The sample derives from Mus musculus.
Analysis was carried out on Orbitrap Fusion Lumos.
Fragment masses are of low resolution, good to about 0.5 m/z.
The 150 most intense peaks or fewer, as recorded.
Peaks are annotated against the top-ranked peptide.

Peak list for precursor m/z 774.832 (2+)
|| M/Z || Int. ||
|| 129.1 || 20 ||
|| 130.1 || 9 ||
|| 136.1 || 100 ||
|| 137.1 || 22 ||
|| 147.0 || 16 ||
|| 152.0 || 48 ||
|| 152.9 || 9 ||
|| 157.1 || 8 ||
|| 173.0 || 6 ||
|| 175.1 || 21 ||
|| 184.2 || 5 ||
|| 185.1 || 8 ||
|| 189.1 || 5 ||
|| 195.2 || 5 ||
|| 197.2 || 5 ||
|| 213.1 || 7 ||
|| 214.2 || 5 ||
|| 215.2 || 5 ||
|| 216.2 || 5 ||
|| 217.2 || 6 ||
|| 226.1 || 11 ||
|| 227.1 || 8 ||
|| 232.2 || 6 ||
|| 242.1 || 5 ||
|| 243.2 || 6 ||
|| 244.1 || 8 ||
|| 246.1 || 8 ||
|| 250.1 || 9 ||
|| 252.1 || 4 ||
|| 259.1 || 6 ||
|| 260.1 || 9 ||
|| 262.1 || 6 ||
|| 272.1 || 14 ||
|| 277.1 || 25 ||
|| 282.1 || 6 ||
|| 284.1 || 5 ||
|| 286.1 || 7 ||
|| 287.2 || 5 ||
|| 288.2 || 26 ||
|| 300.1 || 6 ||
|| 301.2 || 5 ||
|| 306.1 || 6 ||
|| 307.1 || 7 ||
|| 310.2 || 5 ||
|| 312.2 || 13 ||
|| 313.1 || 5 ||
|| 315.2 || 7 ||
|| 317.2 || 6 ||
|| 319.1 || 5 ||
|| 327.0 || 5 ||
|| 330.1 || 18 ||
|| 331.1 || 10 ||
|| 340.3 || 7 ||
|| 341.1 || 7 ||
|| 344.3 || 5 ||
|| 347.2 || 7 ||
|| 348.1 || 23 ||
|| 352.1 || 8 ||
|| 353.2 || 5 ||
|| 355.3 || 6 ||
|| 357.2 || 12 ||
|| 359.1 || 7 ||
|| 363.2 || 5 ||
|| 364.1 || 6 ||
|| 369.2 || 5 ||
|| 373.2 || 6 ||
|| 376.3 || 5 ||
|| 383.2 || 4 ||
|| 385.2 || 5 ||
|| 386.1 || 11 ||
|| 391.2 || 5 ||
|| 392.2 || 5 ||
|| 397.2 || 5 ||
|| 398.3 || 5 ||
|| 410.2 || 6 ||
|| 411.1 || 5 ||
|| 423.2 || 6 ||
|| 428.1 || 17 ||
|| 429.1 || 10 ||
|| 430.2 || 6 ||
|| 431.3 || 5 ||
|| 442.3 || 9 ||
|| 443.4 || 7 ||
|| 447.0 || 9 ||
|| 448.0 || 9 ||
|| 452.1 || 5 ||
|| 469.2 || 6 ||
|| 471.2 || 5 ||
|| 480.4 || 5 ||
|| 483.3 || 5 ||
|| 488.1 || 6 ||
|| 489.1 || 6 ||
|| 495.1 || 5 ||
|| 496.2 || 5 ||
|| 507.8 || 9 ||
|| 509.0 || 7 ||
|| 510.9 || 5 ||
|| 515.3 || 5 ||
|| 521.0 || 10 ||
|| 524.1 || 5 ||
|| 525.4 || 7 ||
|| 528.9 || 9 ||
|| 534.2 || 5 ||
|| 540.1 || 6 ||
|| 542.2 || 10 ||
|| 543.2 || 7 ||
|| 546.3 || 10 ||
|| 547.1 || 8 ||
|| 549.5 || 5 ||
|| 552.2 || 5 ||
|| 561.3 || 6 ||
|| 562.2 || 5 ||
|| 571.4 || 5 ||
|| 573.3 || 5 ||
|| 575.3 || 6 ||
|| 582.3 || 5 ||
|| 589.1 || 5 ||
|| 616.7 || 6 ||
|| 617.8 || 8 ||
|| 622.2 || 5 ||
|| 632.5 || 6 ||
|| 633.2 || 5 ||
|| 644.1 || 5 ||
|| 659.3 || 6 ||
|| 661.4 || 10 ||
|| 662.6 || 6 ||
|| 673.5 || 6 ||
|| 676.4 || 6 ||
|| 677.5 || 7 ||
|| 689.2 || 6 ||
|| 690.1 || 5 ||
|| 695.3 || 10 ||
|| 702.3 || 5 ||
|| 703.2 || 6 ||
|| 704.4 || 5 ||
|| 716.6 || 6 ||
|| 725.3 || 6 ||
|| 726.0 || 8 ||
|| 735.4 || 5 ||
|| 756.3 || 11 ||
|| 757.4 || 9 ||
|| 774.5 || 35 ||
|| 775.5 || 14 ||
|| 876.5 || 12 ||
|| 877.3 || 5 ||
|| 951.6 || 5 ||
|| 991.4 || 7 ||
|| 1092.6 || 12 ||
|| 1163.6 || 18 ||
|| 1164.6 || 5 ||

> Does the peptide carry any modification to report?
Yes, as follows: phosphorylation on S1.

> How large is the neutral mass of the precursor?
The calculation (m/z − 1.00728) × 2 returns 1547.649 Da.

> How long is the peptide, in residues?
Residue count: 13.

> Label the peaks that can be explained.
175.1 → y1
217.2 → b2-H3PO4
288.2 → y2 or b3-H3PO4
315.2 → b2
359.1 → b4-H3PO4
386.1 → b3
540.1 → b5-H2O
546.3 → y4
575.3 → b6-H3PO4
661.4 → y5
726.0 → p-H3PO4++
876.5 → y7
877.3 → y7 13C
991.4 → y8
1092.6 → y9
1163.6 → y10
1164.6 → y10 13C

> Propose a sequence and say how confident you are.
S[Phospho]FAATDSKDEELR
Certainty: 0.99
Alternative assignments: nothing close

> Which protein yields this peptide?
Solute carrier family 66 member 2 (Slc66a2, Q80XM9), residues 110 to 122.

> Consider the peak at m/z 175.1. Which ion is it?
You are looking at y1 at m/z 175.1, which corresponds to the last residue (R), charge 1+.

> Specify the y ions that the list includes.
y1, y4, y5, y7, y8, y9 and y10.